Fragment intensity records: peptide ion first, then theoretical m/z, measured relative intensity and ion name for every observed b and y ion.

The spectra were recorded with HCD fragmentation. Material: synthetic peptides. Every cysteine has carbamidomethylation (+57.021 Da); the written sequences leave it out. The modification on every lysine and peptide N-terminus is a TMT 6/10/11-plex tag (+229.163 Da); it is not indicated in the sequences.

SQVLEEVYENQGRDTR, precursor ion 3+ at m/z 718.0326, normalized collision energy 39
175.119 20 y1+
276.167 100 y2+
317.202 7 b1+
366.691 1 y6++
391.194 3 y3+
423.712 7 y7++
445.261 17 b2+
544.329 22 b3+
569.765 1 y9++
604.316 1 y5+
619.300 4 y10++
657.413 15 b4+
683.821 2 y11++
732.375 1 y6+
786.456 15 b5+
804.884 1 y13++
881.452 3 b13++
915.498 20 b6+
938.966 31 b14++
989.489 3 b15++
1014.567 7 b7+
1177.630 1 b8+
1306.673 2 b9+

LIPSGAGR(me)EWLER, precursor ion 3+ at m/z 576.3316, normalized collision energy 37
175.119 100 y1+
304.162 8 y2+
343.254 69 b1+
417.246 10 y3+
456.338 81 b2+
480.257 2 y7++
498.314 4 b8++
544.286 4 y9++
562.835 20 b9++
587.802 3 y10++
603.325 30 y4+
636.328 66 y11++
640.423 6 b4+
655.875 22 b10++
692.870 31 y12++
697.445 22 b5+
712.417 26 b11++
732.367 24 y5+
768.482 9 b6+
776.938 49 b12++
825.503 6 b7+
1271.649 3 y11+

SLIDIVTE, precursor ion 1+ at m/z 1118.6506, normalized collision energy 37
249.108 1 y2+
317.202 25 b1+
430.286 30 b2+
543.370 12 b3+
658.397 100 b4+
771.481 14 b5+
870.550 5 b6+

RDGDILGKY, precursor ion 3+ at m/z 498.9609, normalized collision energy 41
182.081 2 y1+
193.639 2 b1++
251.153 11 b2++
279.664 5 b3++
337.177 100 b4++
386.271 3 b1+
393.719 5 b5++
450.261 4 b6++
478.772 4 b7++
539.339 6 y2+
596.361 48 y3+
673.347 32 b4+
709.445 17 y4+
786.431 7 b5+
822.529 11 y5+
899.515 4 b6+
956.536 6 b7+

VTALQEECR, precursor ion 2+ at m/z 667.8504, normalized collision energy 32
175.119 36 y1+
329.239 67 b1+
335.150 98 y2+
430.286 25 b2+
464.192 33 y3+
501.323 43 b3+
614.407 53 b4+
721.293 15 y5+
742.466 43 b5+
834.377 19 y6+
871.509 55 b6+
905.415 24 y7+
1000.551 70 b7+
1006.462 100 y8+
1160.582 15 b8+

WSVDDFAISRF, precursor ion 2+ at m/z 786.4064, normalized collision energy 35
166.086 2 y1+
322.187 6 y2+
409.219 10 y3+
416.250 40 b1+
503.282 23 b2+
522.303 5 y4+
593.341 27 y5+
602.350 12 b3+
703.867 21 b10++
717.377 44 b4+
740.409 100 y6+
832.404 87 b5+
855.436 46 y7+
970.463 9 y8+
979.472 21 b6+
1050.509 38 b7+
1069.531 7 y9+
1156.563 28 y10+
1163.593 8 b8+
1250.625 5 b9+

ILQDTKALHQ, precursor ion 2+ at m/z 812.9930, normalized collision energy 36
147.076 10 y1+
284.135 48 y2+
343.254 72 b1+
397.219 7 y3+
456.338 36 b2+
468.257 7 y4+
579.368 28 b6++
584.397 18 b3+
614.887 80 b7++
641.869 5 y9++
671.429 100 b8++
699.424 62 b4+
739.958 86 b9++
800.472 8 b5+
825.514 9 y5+
926.562 33 y6+
1041.589 13 y7+
1157.729 14 b6+
1169.648 13 y8+
1228.767 17 b7+
1282.732 27 y9+
1341.851 15 b8+

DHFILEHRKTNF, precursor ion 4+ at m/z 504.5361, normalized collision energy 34
166.086 6 y1+
241.632 20 b2++
315.166 21 b3++
345.197 32 b1+
371.708 7 b4++
425.245 2 y8+++
428.250 3 b5++
447.772 4 y5++
462.940 3 y9+++
482.256 96 b2+
511.963 2 y10+++
516.301 36 y6++
557.649 2 y11+++
580.822 23 y7++
617.353 7 b11+++
629.324 25 b3+
637.364 100 y8++
693.906 51 y9++
738.435 3 y4+
742.409 2 b4+
767.441 11 y10++

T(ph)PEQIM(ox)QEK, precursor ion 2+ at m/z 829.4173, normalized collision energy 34
376.276 29 y1+
411.184 100 b1+
505.318 12 y2+
624.329 4 y8++
633.377 14 y3+
637.280 7 b3+
765.338 4 b4+
780.412 81 y4+
878.422 3 b5+
893.496 4 y5+
1021.555 3 y6+
1150.598 1 y7+
1247.650 22 y8+

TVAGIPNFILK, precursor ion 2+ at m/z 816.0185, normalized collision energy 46
331.218 67 b1+
376.276 39 y1+
430.286 37 b2+
489.360 30 y2+
501.323 48 b3+
558.345 100 b4+
602.444 8 y3+
671.429 27 b5+
749.512 5 y4+
863.555 2 y5+
882.525 5 b7+
960.608 10 y6+